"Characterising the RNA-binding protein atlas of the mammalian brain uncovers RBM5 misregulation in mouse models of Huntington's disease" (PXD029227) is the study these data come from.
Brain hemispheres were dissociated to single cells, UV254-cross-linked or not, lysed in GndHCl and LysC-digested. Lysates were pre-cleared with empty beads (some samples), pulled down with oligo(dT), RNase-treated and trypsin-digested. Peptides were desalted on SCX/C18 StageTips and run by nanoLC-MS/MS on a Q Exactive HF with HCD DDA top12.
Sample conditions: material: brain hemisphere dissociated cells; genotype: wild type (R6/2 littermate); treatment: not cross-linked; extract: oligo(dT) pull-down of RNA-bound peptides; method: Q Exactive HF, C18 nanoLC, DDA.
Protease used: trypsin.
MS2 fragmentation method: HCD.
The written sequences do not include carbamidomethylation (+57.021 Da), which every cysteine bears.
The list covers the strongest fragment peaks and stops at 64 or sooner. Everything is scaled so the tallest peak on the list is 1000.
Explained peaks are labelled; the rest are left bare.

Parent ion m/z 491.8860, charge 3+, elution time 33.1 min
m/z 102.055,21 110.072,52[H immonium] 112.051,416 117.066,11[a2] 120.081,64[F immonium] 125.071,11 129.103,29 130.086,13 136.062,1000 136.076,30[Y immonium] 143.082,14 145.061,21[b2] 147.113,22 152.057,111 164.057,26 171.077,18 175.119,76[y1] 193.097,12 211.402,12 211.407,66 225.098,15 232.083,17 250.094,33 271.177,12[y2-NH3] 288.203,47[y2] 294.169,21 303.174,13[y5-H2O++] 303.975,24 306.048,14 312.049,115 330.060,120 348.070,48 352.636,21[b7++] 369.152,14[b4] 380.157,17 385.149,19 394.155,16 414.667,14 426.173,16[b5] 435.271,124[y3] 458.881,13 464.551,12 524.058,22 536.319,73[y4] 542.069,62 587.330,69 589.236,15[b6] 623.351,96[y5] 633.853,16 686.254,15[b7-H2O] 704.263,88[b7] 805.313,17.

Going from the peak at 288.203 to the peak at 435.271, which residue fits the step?
The residue matching the gap of 147.068 is phenylalanine (F), residue mass 147.068.

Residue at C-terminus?
It is arginine (R).

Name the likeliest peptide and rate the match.
1. SGSHGYDM[Oxidation]STFIR: 99%